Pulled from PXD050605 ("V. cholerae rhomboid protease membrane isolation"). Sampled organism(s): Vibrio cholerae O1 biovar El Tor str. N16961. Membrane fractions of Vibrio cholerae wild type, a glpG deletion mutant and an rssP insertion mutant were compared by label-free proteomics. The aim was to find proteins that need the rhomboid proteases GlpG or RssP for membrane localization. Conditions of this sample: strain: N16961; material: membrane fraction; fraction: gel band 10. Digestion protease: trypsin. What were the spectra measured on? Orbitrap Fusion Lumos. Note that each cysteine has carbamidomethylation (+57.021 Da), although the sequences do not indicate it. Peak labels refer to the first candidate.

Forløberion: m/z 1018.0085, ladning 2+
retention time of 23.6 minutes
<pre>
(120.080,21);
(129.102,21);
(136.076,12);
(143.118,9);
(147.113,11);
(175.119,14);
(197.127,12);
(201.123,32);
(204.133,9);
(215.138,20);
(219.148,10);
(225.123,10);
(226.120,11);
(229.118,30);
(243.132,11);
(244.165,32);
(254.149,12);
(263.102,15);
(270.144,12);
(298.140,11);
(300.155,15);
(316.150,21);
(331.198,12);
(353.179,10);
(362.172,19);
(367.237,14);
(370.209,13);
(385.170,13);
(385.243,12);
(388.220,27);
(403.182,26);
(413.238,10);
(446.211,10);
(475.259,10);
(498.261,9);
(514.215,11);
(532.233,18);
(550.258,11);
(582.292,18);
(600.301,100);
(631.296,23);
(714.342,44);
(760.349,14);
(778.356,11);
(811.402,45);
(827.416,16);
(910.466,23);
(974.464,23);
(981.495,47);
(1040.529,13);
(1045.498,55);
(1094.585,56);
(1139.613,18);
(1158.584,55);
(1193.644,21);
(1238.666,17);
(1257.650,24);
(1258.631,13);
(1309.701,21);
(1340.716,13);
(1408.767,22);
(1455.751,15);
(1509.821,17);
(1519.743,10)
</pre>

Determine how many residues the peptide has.
Residue count: 19.

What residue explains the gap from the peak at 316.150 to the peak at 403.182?
That is a gap of 87.032, so it matches serine (S) (residue mass 87.032).

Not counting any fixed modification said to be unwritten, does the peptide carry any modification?
Affirmative: oxidation on M11.

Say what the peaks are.
120.08 = imm(F), 129.10 = y1-18, 147.11 = y1, 201.12 = a2, 229.12 = b2, 244.17 = y2, 263.10 = internal-DF, 298.14 = b3-18, 316.15 = b3, 331.20 = y3, 362.17 = internal-DFV, 370.21 = y4-18, 385.17 = b4-18, 388.22 = y4, 403.18 = b4, 498.26 = b5-18, 582.29 = y6-18, 600.30 = y6, 631.30 = b6, 714.34 = y7, 760.35 = b7-18, 778.36 = b7, 827.42 = y8, 910.47 = y9-64, 974.46 = y9, 981.50 = y10-64, 1045.50 = y10, 1094.59 = y11-64, 1158.58 = y11, 1193.64 = y12-64, 1257.65 = y12, 1340.72 = y13-64, 1455.75 = y14-64, 1519.74 = y14

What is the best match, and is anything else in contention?
- VESSLDFVIAM[Oxidation]LNPDGSPK - firm, 99%
Apparently also in the isolation window: ELGILTVAVVTKPFSFEGK, 2+, precursor 1018.08. Ions: 204.13 = y2, 243.13 = b2, 300.16 = b3, 413.24 = b4, 811.40 = y7, 1139.61 = y10, 1509.82 = y14